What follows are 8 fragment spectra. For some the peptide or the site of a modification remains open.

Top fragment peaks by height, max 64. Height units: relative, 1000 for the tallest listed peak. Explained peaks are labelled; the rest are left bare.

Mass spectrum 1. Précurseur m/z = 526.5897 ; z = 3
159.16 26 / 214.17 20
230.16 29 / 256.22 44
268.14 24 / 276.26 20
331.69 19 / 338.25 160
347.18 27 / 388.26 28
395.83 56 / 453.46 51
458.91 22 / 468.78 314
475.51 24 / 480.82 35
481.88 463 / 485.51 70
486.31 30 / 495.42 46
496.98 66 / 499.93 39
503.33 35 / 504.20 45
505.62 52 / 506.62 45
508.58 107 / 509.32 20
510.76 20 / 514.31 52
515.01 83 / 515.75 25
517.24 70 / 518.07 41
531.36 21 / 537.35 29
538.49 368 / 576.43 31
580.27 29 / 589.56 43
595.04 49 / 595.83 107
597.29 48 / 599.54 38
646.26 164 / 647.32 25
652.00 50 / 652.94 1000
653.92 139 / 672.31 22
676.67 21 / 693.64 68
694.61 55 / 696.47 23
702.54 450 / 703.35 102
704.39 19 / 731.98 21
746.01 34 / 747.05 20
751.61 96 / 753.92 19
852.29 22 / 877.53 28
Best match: not identified
Neutral mass: 1576.747 Da

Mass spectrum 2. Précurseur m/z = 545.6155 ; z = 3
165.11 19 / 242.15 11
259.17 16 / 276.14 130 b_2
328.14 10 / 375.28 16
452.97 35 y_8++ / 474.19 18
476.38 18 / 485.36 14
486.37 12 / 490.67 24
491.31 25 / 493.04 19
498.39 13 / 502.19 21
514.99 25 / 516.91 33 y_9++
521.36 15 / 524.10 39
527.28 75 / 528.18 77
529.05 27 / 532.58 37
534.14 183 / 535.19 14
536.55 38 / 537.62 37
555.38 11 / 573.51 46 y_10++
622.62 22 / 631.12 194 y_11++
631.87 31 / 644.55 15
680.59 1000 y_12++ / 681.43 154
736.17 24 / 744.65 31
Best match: FQVDLQC[+57.0215]GSSVK[+14.0157]PR
How sure: 25%
Other candidates: FQVDLQC[+57.0215]GSSVKPR[+14.0157] (10%)
Positional isomers that this scan does not fully resolve.
Neutral mass: 1633.825 Da

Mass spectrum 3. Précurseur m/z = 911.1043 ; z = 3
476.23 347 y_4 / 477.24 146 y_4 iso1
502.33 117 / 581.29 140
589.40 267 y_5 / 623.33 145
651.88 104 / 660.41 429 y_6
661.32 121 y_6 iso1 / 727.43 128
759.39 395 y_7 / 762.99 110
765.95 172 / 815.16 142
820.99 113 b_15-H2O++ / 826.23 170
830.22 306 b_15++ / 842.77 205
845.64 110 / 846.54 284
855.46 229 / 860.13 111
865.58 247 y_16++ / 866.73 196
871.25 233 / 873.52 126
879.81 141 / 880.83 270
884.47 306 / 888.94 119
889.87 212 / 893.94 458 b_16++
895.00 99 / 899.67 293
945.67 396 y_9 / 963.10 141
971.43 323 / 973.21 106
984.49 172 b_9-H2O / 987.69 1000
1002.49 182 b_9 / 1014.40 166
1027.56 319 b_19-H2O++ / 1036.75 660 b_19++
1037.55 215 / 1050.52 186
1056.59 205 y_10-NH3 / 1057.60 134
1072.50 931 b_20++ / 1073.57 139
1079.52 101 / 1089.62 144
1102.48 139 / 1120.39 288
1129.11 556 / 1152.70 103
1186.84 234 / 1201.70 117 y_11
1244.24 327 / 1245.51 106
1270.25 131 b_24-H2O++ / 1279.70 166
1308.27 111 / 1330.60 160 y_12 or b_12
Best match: C[+57.0215]QNSKLEAAVTQAEQQGEVALN[+0.9840]DAR
How sure: 95%
Other candidates: none close
Matched intensity: 41%
Neutral mass: 2730.291 Da

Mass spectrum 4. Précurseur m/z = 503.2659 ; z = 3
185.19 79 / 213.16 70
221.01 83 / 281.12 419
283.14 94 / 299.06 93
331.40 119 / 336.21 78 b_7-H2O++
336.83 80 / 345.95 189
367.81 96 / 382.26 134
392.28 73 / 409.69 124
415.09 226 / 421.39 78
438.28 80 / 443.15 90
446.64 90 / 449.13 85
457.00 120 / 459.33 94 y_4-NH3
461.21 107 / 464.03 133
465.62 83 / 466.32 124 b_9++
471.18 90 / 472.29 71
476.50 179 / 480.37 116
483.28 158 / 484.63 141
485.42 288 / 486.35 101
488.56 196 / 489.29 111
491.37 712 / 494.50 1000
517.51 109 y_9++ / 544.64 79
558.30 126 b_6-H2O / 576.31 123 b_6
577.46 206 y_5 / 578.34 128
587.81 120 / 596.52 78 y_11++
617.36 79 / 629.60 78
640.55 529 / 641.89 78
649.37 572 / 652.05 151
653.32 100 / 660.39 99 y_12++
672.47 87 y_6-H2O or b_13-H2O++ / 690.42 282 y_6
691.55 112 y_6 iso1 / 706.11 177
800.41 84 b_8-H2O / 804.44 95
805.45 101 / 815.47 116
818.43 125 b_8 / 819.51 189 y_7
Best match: STQASTLELTEISK
How sure: 99%
Other candidates: none close
Matched intensity: 19%
Neutral mass: 1506.776 Da

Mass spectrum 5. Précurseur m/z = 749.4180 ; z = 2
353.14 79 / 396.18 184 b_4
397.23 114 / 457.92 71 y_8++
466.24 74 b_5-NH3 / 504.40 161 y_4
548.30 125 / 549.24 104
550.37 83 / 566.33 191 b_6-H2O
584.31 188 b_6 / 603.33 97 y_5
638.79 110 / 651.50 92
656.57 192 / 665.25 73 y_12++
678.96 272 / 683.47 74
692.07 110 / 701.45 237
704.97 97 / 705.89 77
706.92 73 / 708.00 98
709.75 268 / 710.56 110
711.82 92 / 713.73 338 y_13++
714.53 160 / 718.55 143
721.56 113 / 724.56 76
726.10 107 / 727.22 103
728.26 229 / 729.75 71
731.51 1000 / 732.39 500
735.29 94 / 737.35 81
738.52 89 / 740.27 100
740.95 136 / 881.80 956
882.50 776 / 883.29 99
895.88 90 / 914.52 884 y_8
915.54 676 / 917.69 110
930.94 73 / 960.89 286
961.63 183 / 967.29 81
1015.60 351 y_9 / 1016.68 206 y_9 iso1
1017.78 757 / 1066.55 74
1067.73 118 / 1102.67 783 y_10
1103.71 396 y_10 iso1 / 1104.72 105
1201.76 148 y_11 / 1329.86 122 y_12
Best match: APQVSTPTLVE[+14.0157]VSR
How sure: 70%
Other candidates: APQVSTPTLVEVSR[+14.0157] (15%)
Positional isomers that this scan does not fully resolve.
Source protein: Albumin (ALB, P49822)
Location: 439-452
Neutral mass: 1496.821 Da

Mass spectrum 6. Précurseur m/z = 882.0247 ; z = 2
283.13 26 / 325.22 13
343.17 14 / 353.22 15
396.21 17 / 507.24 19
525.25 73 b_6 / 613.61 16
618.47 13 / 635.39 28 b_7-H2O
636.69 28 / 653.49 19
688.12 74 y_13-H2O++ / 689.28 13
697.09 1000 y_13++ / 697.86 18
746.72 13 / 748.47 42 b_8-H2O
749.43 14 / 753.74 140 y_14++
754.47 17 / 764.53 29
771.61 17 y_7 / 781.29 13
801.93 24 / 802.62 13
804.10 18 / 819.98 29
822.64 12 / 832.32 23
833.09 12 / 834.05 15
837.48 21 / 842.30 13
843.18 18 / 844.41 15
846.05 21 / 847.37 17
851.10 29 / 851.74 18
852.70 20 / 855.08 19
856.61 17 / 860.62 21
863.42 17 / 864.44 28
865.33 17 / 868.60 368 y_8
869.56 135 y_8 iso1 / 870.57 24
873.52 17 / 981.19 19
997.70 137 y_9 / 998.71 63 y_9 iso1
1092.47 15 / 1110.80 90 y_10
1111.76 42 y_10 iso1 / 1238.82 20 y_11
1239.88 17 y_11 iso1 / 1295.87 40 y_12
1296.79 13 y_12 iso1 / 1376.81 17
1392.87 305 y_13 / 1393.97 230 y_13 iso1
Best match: VGTIPGQLEPGTLIVIR
How sure: 99%
Other candidates: none close
Matched intensity: 77%
Neutral mass: 1762.035 Da
Cleavage: one end was not made by the enzyme

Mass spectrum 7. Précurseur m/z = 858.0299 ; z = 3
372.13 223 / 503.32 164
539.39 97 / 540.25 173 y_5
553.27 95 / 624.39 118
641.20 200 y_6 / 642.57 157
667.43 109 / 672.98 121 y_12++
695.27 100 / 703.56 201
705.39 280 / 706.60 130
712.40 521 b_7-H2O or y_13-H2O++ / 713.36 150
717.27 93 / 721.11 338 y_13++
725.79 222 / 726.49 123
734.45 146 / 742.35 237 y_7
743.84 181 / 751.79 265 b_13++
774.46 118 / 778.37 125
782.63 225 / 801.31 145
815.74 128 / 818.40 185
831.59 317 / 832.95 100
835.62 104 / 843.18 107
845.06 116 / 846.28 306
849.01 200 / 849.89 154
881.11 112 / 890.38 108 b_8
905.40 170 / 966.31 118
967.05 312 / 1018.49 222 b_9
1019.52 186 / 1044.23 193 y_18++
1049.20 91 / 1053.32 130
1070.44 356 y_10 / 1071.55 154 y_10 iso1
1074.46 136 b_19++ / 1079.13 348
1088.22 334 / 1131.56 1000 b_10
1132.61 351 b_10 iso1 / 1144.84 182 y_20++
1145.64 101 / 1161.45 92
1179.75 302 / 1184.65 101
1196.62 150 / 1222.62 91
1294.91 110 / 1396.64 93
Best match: GLLDSEDC[+57.0215]KLPC[+57.0215]NPC[+57.0215]ATTNAC[+47.9847]GK
How sure: 85%
Other candidates: none close
Matched intensity: 37%
Neutral mass: 2571.068 Da

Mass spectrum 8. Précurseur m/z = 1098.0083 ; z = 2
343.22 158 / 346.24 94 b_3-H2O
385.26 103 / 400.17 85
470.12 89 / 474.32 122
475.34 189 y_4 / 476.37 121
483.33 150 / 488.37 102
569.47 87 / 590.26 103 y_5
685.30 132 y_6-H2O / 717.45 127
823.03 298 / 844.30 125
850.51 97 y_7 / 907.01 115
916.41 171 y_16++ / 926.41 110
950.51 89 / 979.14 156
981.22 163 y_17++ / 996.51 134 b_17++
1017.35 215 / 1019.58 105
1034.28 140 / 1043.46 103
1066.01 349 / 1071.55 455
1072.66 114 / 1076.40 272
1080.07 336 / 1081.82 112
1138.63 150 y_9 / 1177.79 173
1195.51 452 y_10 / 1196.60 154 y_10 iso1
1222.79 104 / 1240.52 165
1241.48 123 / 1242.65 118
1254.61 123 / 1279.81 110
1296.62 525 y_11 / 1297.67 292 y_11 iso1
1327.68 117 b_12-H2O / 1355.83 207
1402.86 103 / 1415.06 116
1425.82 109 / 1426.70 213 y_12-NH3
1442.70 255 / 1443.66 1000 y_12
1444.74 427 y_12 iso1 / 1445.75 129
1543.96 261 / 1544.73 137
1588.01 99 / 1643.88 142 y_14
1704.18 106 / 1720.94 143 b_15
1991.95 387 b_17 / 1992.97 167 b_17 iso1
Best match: FSESTTVFTGQC[+57.0215]FIDRN[+0.9840]GK
How sure: 90%
Other candidates: none close
Matched intensity: 44%
Source protein: Avidin (AVD, P02701)
Location: 96-114
Neutral mass: 2194.002 Da

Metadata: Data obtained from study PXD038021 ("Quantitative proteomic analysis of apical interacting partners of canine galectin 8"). The origin of the sample is Canis lupus familiaris. Sample conditions: treatment: GST-galectin 8 pull-down; extract: apical biotinylation and two-step affinity purification. Cleaved with trypsin. Peptides were fragmented with CID and the spectra were recorded on LTQ Orbitrap Elite. The fragment scans are low resolution (about ±0.5 m/z).